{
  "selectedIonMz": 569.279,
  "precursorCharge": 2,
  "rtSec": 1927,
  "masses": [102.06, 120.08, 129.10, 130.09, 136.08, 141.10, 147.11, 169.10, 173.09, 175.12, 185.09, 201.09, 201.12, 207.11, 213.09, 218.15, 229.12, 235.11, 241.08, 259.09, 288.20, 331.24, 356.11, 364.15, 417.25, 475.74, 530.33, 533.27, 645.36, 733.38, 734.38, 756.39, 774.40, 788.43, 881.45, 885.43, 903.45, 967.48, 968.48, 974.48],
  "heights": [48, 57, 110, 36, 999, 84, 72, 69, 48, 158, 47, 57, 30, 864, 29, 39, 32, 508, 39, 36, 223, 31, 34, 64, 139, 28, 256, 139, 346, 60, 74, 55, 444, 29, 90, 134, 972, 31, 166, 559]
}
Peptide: YAEEDLELR (prob. 0.99)
PTMs: none; Chemical formula: C49H76N12O19; Cleavage: one end was not made by the enzyme; Order taken from the database: none
Fragment assignments:
175.12 → y(1)
288.20 → y(2)
417.25 → y(3)
530.33 → y(4)
645.36 → y(5)
774.40 → y(6)
903.45 → y(7)
974.48 → y(8)
235.11 → b(2)
364.15 → b(3)
756.39 → y(6)-H2O
885.43 → y(7)-H2O
207.11 → a(2)
173.09 → int AE-CO
201.09 → int AE
201.12 → int DL-CO
229.12 → int DL
241.08 → int EE-H2O
259.09 → int EE
102.06 → E immonium
136.08 → Y immonium

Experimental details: Experimental condition: run type: standard; material: synthetic tryptic peptide pool. Instrument and fragmentation method: Orbitrap Fusion ETD, HCD. Source: synthetic peptides.